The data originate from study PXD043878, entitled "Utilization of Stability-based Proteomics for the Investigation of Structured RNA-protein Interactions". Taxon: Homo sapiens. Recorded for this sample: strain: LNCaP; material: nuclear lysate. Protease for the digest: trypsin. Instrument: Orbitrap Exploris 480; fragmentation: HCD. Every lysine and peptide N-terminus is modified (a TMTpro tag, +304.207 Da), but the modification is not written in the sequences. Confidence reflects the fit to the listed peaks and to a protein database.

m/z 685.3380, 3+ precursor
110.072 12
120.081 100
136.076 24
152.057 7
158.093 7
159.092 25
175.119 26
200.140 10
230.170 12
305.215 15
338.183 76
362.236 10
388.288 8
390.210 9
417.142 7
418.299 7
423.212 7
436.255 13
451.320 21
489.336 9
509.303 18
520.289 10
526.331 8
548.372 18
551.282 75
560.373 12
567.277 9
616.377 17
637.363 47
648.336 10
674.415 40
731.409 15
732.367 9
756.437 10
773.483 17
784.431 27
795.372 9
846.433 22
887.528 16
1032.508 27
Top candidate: MDPM[Oxidation]NIWDDIITNR [99%]
PTMs: oxidation on M4; Chemical formula: C82[13C]7H141N21[15N]2O28S2; Calculated mass: 2052.9933 Da; Error: -0.6 ppm; Matched intensity: 34%; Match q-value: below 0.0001; Source protein: DNA-dependent protein kinase catalytic subunit (PRKDC, P78527); Location: 3173-3186; Measured neutral mass: 2052.992 Da; Residues whose order the peaks leave open: N5-I6, T12-N13
Fragment ions: 158.09 -> y1-NH3; 159.09 -> immonium W; 175.12 -> y1; 305.22 -> intact tag; 390.21 -> y3; 417.14 -> int. WDD; 436.26 -> b1; 551.28 -> b2; 616.38 -> y5; 648.34 -> b3; 731.41 -> y6; 795.37 -> b4; 846.43 -> y7; 1032.51 -> y8